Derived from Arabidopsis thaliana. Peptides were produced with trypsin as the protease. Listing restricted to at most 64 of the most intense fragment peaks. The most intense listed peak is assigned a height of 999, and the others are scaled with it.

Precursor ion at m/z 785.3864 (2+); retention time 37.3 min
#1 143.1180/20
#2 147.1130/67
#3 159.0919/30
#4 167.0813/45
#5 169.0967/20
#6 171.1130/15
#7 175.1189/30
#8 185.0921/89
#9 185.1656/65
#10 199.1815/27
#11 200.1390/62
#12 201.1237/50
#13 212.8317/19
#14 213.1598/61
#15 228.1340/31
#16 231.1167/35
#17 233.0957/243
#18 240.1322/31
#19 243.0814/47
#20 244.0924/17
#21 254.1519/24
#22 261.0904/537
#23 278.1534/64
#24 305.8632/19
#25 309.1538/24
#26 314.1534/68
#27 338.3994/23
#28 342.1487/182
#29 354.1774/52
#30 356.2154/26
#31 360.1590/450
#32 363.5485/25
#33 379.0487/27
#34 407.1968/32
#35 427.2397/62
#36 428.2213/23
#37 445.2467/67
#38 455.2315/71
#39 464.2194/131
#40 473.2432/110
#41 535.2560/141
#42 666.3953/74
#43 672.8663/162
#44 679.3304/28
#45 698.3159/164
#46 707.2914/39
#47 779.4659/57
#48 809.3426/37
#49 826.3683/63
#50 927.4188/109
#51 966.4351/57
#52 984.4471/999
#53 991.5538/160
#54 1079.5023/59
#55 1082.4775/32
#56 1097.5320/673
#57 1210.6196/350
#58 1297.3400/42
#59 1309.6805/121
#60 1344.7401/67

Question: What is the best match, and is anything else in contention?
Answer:
1. EMVILGTQYAGEMK (99%)

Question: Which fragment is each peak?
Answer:
internal LG-CO 143.12
y1 147.11
internal LG 171.11
internal VI-CO 185.17
internal VI 213.16
internal MV 231.12
a2 233.10
b2-H2O 243.08
b2 261.09
y2 278.15
b3-H2O 342.15
b3 360.16
y3 407.20
a4 445.25
b4-H2O 455.23
y4 464.22
b4 473.24
y5 535.26
y6 698.32
y7-NH3 809.34
y7 826.37
y8 927.42
y9-H2O 966.44
y9 984.45
y10 1097.53
y11 1210.62
y12 1309.68

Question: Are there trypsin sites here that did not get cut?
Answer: There are none.

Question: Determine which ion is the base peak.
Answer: The peak at m/z 984.4471 is the ion y9, which here means the last 9 residues (GTQYAGEMK), charge 1+.